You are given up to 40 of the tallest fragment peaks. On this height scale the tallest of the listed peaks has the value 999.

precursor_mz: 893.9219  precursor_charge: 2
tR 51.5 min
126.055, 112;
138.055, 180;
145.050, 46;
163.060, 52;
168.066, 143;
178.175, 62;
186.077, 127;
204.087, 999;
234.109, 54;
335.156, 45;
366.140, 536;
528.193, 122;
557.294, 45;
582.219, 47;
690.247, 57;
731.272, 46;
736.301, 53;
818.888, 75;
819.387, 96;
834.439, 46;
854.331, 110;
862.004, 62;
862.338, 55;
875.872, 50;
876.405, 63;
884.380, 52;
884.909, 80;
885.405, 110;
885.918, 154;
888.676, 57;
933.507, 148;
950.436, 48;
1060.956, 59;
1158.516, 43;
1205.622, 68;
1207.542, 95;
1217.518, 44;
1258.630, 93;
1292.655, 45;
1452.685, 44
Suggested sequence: YDNSLKIVSNASC(cam)TTN
Reliability: 0.90
Modifications: carbamidomethylation on C13; Chemical formula: C73H119N21O29S; Matched intensity: 22%; Cleavages seen: 6 of 15; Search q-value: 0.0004; Stretches of unproven order: Y1-I7, S9-A11, T15-N16
What each peak is: 933.507 b8; 854.331 y8; 885.405 prec-NH3²⁺; 819.387 b15-NH3²⁺; 884.909 prec-H2O²⁺; 818.888 b15-H2O²⁺; 1205.622 b11; 234.109 y2; 582.219 y5; 834.439 b7; 335.156 y3; 1292.655 b12; 1452.685 b13

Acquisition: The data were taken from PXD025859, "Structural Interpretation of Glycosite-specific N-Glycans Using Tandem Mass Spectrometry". Recorded for this sample: organism: Mus musculus; material: brain; treatment: sialidase. Proteins were cut into peptides with trypsin. The measurements used Orbitrap Fusion Lumos as the mass spectrometer and HCD for fragmentation.